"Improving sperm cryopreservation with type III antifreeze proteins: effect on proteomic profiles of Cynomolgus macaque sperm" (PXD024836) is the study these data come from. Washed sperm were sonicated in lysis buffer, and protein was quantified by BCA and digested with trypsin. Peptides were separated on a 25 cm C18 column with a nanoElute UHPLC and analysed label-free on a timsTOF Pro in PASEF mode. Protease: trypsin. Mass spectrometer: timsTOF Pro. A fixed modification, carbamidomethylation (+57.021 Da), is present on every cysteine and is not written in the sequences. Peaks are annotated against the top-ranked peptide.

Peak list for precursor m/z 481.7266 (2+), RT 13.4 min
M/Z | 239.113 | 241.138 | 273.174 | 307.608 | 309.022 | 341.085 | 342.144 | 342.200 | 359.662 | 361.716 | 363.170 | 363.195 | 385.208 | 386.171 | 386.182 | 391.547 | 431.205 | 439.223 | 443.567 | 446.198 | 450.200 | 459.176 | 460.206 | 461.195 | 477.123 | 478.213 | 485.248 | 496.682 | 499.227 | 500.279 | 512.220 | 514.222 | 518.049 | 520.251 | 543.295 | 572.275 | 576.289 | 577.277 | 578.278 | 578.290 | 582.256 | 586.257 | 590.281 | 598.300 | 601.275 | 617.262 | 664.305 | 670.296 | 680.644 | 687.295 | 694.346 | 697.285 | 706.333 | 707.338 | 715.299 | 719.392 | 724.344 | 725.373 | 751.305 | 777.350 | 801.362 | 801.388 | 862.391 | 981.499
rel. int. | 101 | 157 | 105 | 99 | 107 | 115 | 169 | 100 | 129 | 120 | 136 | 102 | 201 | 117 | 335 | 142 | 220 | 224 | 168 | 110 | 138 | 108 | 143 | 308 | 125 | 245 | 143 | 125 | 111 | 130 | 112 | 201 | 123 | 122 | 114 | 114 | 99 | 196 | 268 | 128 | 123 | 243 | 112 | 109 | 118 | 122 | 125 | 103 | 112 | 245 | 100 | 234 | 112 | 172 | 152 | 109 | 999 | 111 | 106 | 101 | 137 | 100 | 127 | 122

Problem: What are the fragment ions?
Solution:
* 363.20 = y3
* 478.21 = y4
* 577.28 = y5
* 724.34 = y6
* 431.21 = y7^2+
* 239.11 = b2
* 386.18 = b3
* 485.25 = b4
* 460.21 = y4-18
* 461.20 = y4-17
* 706.33 = y6-18
* 707.34 = y6-17
* 582.26 = b5-18
* 499.23 = internal-HFVD

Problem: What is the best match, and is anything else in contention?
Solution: THFVDSEK
Estimated probability: 0.98

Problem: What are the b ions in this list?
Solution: b2, b3 and b4.

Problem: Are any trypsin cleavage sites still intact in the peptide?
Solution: No missed sites.